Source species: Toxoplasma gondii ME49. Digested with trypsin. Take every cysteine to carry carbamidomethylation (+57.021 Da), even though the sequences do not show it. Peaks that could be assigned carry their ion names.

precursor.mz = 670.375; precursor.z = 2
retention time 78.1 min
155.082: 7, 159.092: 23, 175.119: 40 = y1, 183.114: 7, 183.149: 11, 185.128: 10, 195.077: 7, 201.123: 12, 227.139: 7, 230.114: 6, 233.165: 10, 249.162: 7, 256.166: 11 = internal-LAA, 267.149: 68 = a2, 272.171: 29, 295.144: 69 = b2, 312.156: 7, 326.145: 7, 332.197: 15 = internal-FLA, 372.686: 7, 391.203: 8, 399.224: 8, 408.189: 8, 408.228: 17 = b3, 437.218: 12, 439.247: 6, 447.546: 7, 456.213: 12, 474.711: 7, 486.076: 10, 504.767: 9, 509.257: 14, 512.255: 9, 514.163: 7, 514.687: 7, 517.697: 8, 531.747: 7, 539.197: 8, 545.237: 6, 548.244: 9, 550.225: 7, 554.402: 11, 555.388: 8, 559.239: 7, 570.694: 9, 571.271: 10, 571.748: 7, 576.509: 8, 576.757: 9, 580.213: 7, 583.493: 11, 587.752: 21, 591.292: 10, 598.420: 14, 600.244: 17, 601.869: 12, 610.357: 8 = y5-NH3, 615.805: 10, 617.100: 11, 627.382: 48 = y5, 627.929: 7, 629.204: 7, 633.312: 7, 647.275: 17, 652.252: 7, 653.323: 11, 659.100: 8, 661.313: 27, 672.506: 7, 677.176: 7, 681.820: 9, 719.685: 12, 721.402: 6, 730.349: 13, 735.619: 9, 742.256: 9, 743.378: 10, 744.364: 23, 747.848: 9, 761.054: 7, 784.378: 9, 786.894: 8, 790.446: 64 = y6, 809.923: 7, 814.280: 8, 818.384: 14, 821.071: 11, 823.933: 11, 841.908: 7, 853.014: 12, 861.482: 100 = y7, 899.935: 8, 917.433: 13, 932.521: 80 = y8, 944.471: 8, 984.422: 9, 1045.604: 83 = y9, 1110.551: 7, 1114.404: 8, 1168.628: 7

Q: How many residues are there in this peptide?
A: Number of residues: 11.

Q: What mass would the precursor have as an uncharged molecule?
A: The m/z less the proton mass (1.00728), all multiplied by 2, is 1338.735 Da.

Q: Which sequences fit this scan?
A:
1. FFLAAYPLLER 99%

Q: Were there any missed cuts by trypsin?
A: None.

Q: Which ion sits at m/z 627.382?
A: The identity of the m/z 627.382 peak is y5: the last 5 residues (PLLER), charge 1+.